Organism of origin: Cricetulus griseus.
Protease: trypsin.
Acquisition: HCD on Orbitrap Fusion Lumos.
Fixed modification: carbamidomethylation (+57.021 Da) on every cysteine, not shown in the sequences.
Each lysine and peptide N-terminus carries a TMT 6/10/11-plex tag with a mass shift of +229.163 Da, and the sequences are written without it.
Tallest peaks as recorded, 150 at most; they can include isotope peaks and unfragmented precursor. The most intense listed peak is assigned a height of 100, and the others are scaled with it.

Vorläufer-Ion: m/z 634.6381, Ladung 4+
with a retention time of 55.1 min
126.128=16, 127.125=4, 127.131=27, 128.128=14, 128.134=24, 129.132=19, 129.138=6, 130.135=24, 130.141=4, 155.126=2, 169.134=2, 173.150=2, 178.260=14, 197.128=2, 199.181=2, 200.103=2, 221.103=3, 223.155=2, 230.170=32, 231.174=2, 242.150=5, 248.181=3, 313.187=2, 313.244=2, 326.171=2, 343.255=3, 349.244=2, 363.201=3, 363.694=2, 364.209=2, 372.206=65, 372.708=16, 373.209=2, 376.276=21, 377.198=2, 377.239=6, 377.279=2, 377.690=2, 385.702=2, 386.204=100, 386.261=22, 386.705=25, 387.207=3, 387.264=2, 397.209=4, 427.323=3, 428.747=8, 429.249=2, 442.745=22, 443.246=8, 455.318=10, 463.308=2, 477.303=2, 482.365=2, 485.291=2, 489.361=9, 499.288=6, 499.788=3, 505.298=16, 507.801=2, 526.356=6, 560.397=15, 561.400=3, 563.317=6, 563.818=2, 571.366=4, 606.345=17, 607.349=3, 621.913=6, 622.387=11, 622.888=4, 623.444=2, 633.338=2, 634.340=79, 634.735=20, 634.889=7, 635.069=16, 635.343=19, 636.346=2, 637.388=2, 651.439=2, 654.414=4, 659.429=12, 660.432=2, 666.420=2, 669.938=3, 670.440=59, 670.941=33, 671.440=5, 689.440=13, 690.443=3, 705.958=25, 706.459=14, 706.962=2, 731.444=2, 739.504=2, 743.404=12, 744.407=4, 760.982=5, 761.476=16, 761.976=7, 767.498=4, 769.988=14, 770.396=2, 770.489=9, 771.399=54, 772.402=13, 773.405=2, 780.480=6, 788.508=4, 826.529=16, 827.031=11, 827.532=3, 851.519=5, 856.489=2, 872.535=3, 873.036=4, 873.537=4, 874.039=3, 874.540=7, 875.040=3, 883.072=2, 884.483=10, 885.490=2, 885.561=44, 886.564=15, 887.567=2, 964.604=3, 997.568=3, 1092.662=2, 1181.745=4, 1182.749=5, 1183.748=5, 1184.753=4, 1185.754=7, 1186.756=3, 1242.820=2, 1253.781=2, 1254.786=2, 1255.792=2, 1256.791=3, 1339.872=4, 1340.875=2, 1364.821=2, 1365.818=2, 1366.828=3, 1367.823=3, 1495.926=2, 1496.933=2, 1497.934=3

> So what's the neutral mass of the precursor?
Evaluating 4 × (m/z − 1.00728) gives 2534.523 Da.

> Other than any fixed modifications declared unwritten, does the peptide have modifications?
Modifications to report: none.

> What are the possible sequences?
  FQEHIIQAPKPVEAIK - very high

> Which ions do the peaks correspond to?
mz,ion
126.128,reporter
127.125,reporter
127.131,reporter
128.128,reporter
128.134,reporter
129.132,reporter
129.138,reporter
130.135,reporter
130.141,reporter
169.134,internal PV-CO
197.128,internal PV
200.103,internal QA
230.170,tag ion
231.174,tag ion isotope
242.150,internal IQ
313.187,internal IQA
326.171,internal PVE
349.244,a1
376.276,y1
377.198,b4-H2O 2+
377.239,b1
377.279,y1 isotope
377.690,b4-NH3 2+
386.204,b4 2+
386.705,b4 2+ isotope
387.207,b4 2+ 2nd isotope
397.209,internal PVEA
427.323,internal PK-CO
442.745,b5 2+
443.246,b5 2+ isotope
455.318,internal PK
477.303,a2
489.361,y2
499.288,b6 2+
499.788,b6 2+ isotope
505.298,b2
526.356,internal APK
560.397,y3
561.400,y3 isotope
563.317,b7 2+
563.818,b7 2+ isotope
606.345,a3
607.349,a3 isotope
621.913,y7 2+
651.439,internal PKPV
654.414,internal QAPK
670.440,y8 2+
670.941,y8 2+ isotope
671.440,y8 2+ 2nd isotope
689.440,y4
690.443,y4 isotope
705.958,y9 2+
706.459,y9 2+ isotope
706.962,y9 2+ 2nd isotope
743.404,a4
744.407,a4 isotope
760.982,y10-H2O 2+
761.476,y10-NH3 2+
761.976,y10-NH3 2+ isotope
769.988,y10 2+
770.489,y10 2+ isotope
771.399,b4
772.402,b4 isotope
773.405,b4 2nd isotope
780.480,internal PKPVE
788.508,y5
826.529,y11 2+
827.031,y11 2+ isotope
827.532,y11 2+ 2nd isotope
851.519,internal PKPVEA
856.489,a5
883.072,y12 2+
884.483,b5
885.490,b5 isotope
885.561,y6
886.564,y6 isotope
887.567,y6 2nd isotope
997.568,b6
1242.820,y7
1339.872,y8
1340.875,y8 isotope

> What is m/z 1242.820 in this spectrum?
The peak at m/z 1242.820 is the ion y7, which here means the last 7 residues (KPVEAIK), charge 1+.

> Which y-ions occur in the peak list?
y1, y2, y3, y4, y5, y6, y7, y8, y9, y10, y11 and y12.

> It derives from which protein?
Cysteine and histidine-rich domain-containing protein 1 (Chordc1, G3I8H9), residues 92 to 107; the same sequence is also encoded elsewhere (other genes: 1).